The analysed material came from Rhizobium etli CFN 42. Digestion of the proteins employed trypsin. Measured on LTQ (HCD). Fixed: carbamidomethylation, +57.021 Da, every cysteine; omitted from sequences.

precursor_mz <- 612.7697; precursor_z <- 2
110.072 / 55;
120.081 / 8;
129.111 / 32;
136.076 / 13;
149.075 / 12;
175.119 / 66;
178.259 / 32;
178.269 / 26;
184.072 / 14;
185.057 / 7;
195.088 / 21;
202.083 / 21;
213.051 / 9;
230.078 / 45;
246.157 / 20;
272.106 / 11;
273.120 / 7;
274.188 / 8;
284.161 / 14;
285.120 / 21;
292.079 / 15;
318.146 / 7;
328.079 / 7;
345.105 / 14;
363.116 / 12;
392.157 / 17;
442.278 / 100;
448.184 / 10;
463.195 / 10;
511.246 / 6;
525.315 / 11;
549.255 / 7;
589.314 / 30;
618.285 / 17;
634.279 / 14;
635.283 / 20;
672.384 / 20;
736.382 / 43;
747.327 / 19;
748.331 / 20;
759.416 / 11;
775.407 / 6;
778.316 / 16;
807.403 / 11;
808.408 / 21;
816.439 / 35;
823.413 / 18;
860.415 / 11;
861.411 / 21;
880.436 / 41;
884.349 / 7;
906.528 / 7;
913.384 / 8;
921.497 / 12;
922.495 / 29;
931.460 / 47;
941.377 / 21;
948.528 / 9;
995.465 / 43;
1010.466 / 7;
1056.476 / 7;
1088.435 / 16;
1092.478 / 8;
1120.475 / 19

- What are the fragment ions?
  175.119: y(1) +R
274.188: y(2) +V
442.278: y(4) +PA
589.314: y(5) +M(ox)
736.382: y(6) +F
823.413: y(7) +S
880.436: y(8) +G
995.465: y(9) +D
230.078: b(2) +ND
345.105: b(3) +D
525.315: y(5)-CH4SO
672.384: y(6)-CH4SO
759.416: y(7)-CH4SO
816.439: y(8)-CH4SO
931.460: y(9)-CH4SO
1092.478: y(10)-H2O
213.051: b(2)-NH3
328.079: b(3)-NH3
202.083: a(2)
120.081: immonium F

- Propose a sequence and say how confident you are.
  1. NDDGSFM(ox)PAVR - very high